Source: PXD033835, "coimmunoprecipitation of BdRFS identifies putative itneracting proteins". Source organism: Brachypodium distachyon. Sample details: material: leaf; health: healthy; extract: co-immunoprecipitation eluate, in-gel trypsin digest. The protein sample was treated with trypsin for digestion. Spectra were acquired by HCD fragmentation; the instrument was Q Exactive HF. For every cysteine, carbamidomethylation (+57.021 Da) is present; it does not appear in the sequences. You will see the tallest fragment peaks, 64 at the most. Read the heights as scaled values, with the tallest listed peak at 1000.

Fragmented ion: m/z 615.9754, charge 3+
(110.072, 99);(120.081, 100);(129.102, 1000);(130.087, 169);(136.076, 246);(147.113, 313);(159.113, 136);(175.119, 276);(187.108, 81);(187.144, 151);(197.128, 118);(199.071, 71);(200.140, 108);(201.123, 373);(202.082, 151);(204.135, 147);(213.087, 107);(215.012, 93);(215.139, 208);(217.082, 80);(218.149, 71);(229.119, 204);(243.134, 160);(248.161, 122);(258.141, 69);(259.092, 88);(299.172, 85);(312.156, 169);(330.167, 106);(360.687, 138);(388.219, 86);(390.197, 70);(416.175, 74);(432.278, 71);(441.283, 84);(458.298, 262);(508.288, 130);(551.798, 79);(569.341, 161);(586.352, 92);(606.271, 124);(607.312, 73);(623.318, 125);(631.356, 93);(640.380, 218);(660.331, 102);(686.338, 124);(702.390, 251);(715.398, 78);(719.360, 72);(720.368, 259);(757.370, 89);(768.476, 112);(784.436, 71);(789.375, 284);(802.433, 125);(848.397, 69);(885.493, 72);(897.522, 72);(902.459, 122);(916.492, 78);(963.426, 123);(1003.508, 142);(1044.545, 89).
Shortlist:
1. [Acetyl]-SKEEVAAADTSEQPITK	0.99
Modified residues: acetylation on the N-terminus
Precursor error: +2.2 ppm
Explained intensity: 27%
Protein: Uncharacterized protein (LOC100836595, I1ISB9)
Protein's organism: Brachypodium distachyon
Observed mass: 1844.904 Da
Order not shown by the fragments: S1-K2, E3-A6, A8-T10, P14-I15
Interpreted peaks:
(110.072, 99) n/a;(120.081, 100) n/a;(129.102, 1000) y1-H2O+;(130.087, 169) y1-NH3+;(136.076, 246) n/a;(147.113, 313) y1+;(159.113, 136) n/a;(175.119, 276) n/a;(187.108, 81) n/a;(187.144, 151) n/a;(197.128, 118) n/a;(199.071, 71) n/a;(200.140, 108) n/a;(201.123, 373) n/a;(202.082, 151) n/a;(204.135, 147) n/a;(213.087, 107) n/a;(215.012, 93) n/a;(215.139, 208) n/a;(217.082, 80) n/a;(218.149, 71) n/a;(229.119, 204) n/a;(243.134, 160) n/a;(248.161, 122) y2+;(258.141, 69) b2+;(259.092, 88) n/a;(299.172, 85) n/a;(312.156, 169) n/a;(330.167, 106) n/a;(360.687, 138) n/a;(388.219, 86) n/a;(390.197, 70) n/a;(416.175, 74) n/a;(432.278, 71) n/a;(441.283, 84) n/a;(458.298, 262) y4+;(508.288, 130) n/a;(551.798, 79) n/a;(569.341, 161) n/a;(586.352, 92) y5+;(606.271, 124) n/a;(607.312, 73) y12-H2O++;(623.318, 125) n/a;(631.356, 93) n/a;(640.380, 218) n/a;(660.331, 102) n/a;(686.338, 124) b6+;(702.390, 251) n/a;(715.398, 78) y6+;(719.360, 72) n/a;(720.368, 259) n/a;(757.370, 89) b7+;(768.476, 112) n/a;(784.436, 71) n/a;(789.375, 284) n/a;(802.433, 125) y7+;(848.397, 69) n/a;(885.493, 72) n/a;(897.522, 72) n/a;(902.459, 122) n/a;(916.492, 78) n/a;(963.426, 123) n/a;(1003.508, 142) n/a;(1044.545, 89) n/a.